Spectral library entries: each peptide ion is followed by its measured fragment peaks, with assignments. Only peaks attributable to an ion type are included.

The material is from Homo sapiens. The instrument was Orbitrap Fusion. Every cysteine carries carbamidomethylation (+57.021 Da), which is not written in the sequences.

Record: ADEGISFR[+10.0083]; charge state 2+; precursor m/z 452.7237
120.0811 17 immonium F
159.0769 36 a2
185.1277 53 y1
187.0725 51 b2
207.1125 11 int SF-CO
217.0838 11 int DE-CO
235.1097 12 int SF
245.0792 9 int DE
332.1986 16 y2
401.2114 13 y3-H2O
419.2314 97 y3
532.3197 21 y4
589.3401 100 y5
700.3689 23 y6-H2O
718.3858 39 y6
833.4169 25 y7
Reliability: secure